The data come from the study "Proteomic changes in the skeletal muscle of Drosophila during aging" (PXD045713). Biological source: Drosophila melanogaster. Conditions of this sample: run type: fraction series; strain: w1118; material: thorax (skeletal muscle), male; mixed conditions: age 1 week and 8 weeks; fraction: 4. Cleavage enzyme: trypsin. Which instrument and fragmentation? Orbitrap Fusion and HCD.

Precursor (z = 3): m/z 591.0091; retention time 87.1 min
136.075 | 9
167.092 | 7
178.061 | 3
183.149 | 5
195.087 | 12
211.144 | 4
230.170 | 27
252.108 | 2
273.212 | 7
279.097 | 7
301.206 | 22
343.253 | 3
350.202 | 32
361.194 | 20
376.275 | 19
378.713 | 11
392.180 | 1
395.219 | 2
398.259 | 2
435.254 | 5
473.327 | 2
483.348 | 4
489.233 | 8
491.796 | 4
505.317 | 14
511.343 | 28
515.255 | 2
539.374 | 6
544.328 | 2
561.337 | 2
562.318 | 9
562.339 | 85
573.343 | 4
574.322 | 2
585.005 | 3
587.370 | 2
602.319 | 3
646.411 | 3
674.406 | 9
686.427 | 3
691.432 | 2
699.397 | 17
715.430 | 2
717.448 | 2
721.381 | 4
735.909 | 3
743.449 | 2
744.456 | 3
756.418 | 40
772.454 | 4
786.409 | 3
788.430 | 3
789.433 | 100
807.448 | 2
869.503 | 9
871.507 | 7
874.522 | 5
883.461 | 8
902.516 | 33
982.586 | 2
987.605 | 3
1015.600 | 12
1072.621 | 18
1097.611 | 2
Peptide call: (+229.16)-APLYDLLGHGEK(+229.16)
Est. probability: 0.99
PTMs: a TMT 6/10/11-plex tag on the N-terminus and a TMT 6/10/11-plex tag on K12
Error: -1.5 ppm
Bonds covered: 11 of 11
Precursor neutral mass: 1770.005 Da
Stretches of unproven order: none
Identified fragments: immonium Y at 136.08, GH-CO internal at 167.09, PL-CO internal at 183.15, GH internal at 195.09, PL internal at 211.14, intact tag at 230.17, GHG internal at 252.11, a1 at 273.21, YD internal at 279.10, b1 at 301.21, y4++ at 350.20, y1 at 376.28, y5++ at 378.71, LYD internal at 392.18, b2 at 398.26, y6++ at 435.25, a3 at 483.35, PLYD internal at 489.23, y7++ at 491.80, y2 at 505.32, b3 at 511.34, y3-H2O at 544.33, y3 at 562.34, prec-H2O+++ at 585.01, PLYDL internal at 602.32, a4 at 646.41, b4 at 674.41, y4 at 699.40, y11++ at 735.91, y5 at 756.42, b5 at 789.43, y6 at 869.50, a6 at 874.52, b6 at 902.52, y7 at 982.59, a7 at 987.61, b7 at 1015.60, b8 at 1072.62, y8 at 1097.61